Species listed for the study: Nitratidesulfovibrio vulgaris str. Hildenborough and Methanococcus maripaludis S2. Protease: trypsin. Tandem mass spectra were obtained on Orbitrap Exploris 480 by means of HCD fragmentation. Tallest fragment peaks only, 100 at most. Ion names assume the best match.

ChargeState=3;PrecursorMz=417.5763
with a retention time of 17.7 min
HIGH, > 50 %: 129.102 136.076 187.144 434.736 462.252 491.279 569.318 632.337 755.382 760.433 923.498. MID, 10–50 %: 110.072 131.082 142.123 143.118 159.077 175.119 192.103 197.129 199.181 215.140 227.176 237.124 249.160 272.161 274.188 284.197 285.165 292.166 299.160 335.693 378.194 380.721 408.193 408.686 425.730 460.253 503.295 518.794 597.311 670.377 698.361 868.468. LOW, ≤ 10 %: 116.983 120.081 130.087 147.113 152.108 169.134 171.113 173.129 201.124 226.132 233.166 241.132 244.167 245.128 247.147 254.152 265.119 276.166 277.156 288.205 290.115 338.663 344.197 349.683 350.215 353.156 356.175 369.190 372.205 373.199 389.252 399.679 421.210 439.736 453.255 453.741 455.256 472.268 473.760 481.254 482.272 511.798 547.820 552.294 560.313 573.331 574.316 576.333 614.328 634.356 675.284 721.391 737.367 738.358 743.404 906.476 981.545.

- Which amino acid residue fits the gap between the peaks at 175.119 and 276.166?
  They sit 101.047 apart, and that matches threonine (T) (residue mass 101.048).

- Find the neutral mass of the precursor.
  1249.707 Da, where the mass equals 3 times (m/z − 1.00728).

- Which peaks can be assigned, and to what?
    136.076 imm Y
  175.119 y1
  187.144 a2
  197.129 b2-18
  215.140 b2
  249.160 int. IY-28
  276.166 y2
  277.156 int. IY
  292.166 int. YK
  372.205 y6-17^2
  380.721 y6^2
  389.252 y3
  421.210 int. YKE
  453.741 y7-17^2
  462.252 y7^2
  503.295 y4
  518.794 y8^2
  560.313 y9-18^2
  569.318 y9^2
  614.328 y5-18
  632.337 y5
  743.404 y6-17
  760.433 y6
  906.476 y7-17
  923.498 y7

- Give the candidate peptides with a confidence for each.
  ITIYKENITR (99%)
Apparently also in the isolation window: TGILIGTHGEVR/3 at m/z 418.24, with b2 159.077, b3 272.161, y2 274.188, y4 460.253, y5 597.311, y6 698.361, y7 755.382, y8 868.468, y9 981.545